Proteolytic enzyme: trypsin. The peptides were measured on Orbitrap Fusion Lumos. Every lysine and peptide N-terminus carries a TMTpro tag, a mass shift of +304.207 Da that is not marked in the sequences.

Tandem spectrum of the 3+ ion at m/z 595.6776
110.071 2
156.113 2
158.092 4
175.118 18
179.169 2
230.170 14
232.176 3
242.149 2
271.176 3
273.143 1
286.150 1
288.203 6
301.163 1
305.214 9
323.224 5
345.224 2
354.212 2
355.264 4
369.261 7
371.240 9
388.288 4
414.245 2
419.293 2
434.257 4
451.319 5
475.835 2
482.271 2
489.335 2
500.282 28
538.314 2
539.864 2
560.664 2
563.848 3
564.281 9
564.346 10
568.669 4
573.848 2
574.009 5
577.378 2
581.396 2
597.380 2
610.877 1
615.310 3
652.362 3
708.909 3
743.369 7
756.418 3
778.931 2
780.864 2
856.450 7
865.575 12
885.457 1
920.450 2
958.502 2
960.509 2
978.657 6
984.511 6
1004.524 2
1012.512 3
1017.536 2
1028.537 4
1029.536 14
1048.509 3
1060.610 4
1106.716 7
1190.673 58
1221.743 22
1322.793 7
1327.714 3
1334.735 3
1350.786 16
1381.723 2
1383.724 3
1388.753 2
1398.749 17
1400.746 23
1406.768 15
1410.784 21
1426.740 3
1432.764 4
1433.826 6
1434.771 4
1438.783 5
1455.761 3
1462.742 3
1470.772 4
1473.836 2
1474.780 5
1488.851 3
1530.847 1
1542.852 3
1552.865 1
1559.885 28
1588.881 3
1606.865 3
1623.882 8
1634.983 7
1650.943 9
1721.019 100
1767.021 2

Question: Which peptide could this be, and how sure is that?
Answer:
1. KQLQDEM[+15.9949]LR, 0.99

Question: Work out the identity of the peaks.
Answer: 158.09 y1-NH3, 175.12 y1, 271.18 y2-NH3, 288.20 y2, 305.21 tag ion, 369.26 b1++, 371.24 y3-CH4SO, 500.28 y4-CH4SO, 564.28 y4, 615.31 y5-CH4SO, 743.37 y6-CH4SO, 856.45 y7-CH4SO, 865.58 b2, 920.45 y7, 978.66 b3, 984.51 y8-CH4SO, 1048.51 y8, 1106.72 b4, 1221.74 b5, 1322.79 a6, 1350.79 b6, 1433.83 b7-CH4SO